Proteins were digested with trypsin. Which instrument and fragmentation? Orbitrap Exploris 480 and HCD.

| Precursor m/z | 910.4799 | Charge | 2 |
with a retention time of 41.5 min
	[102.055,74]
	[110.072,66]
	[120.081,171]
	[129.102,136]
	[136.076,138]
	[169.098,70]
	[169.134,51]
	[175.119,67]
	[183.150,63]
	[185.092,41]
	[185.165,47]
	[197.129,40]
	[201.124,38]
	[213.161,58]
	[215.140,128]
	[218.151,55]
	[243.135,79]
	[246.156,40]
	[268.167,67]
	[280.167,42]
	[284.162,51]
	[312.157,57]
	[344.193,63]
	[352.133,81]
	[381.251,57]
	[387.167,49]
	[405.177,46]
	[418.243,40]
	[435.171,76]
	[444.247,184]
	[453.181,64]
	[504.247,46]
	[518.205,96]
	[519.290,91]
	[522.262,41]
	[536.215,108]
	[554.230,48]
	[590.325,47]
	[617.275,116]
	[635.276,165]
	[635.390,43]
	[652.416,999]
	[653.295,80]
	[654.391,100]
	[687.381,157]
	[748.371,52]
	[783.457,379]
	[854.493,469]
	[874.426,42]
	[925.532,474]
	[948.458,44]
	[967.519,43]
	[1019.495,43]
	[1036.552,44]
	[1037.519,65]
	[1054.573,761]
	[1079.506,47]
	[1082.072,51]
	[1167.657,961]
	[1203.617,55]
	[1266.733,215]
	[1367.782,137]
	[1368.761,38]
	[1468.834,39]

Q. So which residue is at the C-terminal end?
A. That is arginine (R).

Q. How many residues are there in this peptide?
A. A total of 17 residues.

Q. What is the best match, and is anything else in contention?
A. MGYTTVIEAAMPPLVAR [almost certain]

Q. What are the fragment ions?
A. imm. E = 102.055; imm. Y = 136.076; y1 = 175.119; VI-28 internal = 185.165; TV internal = 201.124; VI internal = 213.161; IE-28 internal = 215.140; IE internal = 243.135; y2 = 246.156; b3 = 352.133; PLVA internal = 381.251; b4-18 = 435.171; b4 = 453.181; b5-18 = 536.215; b5 = 554.230; y6-17 = 635.390; y6 = 652.416; b6 = 653.295; b7-18 = 748.371; y7 = 783.457; y8 = 854.493; y9 = 925.532; b9-18 = 948.458; b10-18 = 1019.495; y10 = 1054.573; y11 = 1167.657; y12 = 1266.733; y13 = 1367.782; y14 = 1468.834

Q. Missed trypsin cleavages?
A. No missed sites.

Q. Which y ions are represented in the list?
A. y1, y2, y6, y7, y8, y9, y10, y11, y12, y13 and y14.

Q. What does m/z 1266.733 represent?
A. The peak at m/z 1266.733 comes from y12, that is, the last 12 residues (VIEAAMPPLVAR), charge 1+.

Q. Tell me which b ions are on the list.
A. b3, b4, b5 and b6.